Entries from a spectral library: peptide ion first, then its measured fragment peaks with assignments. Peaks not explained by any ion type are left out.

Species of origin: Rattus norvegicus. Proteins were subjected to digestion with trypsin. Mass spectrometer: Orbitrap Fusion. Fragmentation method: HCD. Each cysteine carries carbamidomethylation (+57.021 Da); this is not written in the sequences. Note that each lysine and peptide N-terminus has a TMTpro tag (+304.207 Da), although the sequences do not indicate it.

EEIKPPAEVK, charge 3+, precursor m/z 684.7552
298.140: 5 (internal PAE)
305.215: 40 (tag ion)
395.193: 16 (internal PPAE)
406.263: 6 (a1)
434.257: 28 (b1)
451.320: 42 (y1)
472.790: 18 (y6++)
494.261: 12 (internal PPAEV)
530.362: 4 (internal KP)
535.305: 6 (a2)
550.389: 22 (y2)
554.847: 42 (b4++)
563.300: 43 (b2)
603.373: 6 (b5++)
648.389: 12 (a3)
661.421: 4 (y3-H2O)
676.384: 27 (b3)
679.431: 14 (y3)
687.418: 5 (b7++)
687.919: 6 (b7++ isotope)
688.941: 7 (y7++)
689.443: 8 (y7++ isotope)
750.468: 9 (y4)
751.940: 13 (b8++)
847.520: 25 (y5)
926.566: 7 (y6-H2O)
944.573: 100 (y6)
1108.686: 13 (b4)
Chance of being right: 99%

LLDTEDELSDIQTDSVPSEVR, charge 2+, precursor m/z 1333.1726
158.092: 4 (y1-NH3)
167.081: 3 (internal PS-H2O)
175.119: 31 (y1)
185.092: 4 (internal PS)
217.082: 3 (internal DT)
245.077: 3 (internal ED)
257.161: 4 (y2-NH3)
274.187: 51 (y2)
296.124: 7 (internal PSE-H2O)
305.214: 41 (tag ion)
314.135: 10 (internal PSE)
390.304: 42 (a1)
403.230: 3 (y3)
413.203: 8 (internal VPSE)
418.298: 100 (b1)
473.236: 3 (y4-NH3)
503.388: 5 (a2)
531.383: 30 (b2)
569.304: 3 (y5-H2O)
570.288: 21 (y5-NH3)
587.315: 67 (y5)
646.409: 63 (b3)
686.383: 8 (y6)
719.461: 3 (a4)
747.458: 7 (b4)
755.404: 5 (y7-H2O)
773.415: 97 (y7)
858.488: 3 (b5-H2O)
876.499: 12 (b5)
888.441: 8 (y8)
989.490: 9 (y9)
991.526: 25 (b6)
1092.572: 3 (a7)
1117.547: 12 (y10)
1120.569: 17 (b7)
1230.632: 29 (y11)
1231.635: 29 (y11 isotope)
1324.668: 11 (parent-NH3++)
1345.656: 4 (y12)
1432.691: 7 (y13)
1433.692: 11 (y13 isotope)
1435.711: 13 (b10)
1545.772: 5 (y14)
1546.778: 6 (y14 isotope)
1674.817: 5 (y15)
Chance of being right: 99%